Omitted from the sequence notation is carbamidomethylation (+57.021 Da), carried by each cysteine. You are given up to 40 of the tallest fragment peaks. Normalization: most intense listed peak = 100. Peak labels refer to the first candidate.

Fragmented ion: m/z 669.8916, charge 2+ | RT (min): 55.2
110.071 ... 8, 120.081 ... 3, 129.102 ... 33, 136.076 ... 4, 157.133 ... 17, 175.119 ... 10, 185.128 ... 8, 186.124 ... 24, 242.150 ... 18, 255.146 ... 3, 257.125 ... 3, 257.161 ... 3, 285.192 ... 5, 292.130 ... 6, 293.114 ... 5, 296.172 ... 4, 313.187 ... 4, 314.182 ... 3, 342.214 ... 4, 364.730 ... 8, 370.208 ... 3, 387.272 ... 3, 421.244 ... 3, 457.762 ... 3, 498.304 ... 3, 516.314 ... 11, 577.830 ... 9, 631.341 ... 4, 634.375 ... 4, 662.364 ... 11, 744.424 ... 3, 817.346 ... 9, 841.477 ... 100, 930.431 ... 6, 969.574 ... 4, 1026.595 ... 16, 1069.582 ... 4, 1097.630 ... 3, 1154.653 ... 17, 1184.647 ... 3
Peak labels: 157.13 [a2], 175.12 [y1], 185.13 [b2], 186.12 [internal GK], 242.15 [b3], 257.16 [internal AGK], 285.19 [a4], 313.19 [b4], 314.18 [internal GAGK], 342.21 [a5], 370.21 [b5], 387.27 [y3], 421.24 [y7++], 498.30 [b6], 516.31 [y4], 577.83 [y11++], 631.34 [y5], 634.38 [y12++], 744.42 [y6], 841.48 [y7], 969.57 [y8], 1026.60 [y9], 1097.63 [y10], 1154.65 [y11]
Proposed peptide: ALGAGKPLDEVLR (very high, 99%)
Theoretical neutral mass: 1337.7667 Da; Explained intensity: 71%; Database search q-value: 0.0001; Protein: Glycerol-3-phosphate dehydrogenase [NAD(P)+] (gpsA, A0A857DIT5); Residues: 258-270; Residues whose order the peaks leave open: V11-L12

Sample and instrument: organism=Dehalobacter restrictus. The proteins had been digested by trypsin. Which instrument and fragmentation? Orbitrap Exploris 480 and HCD.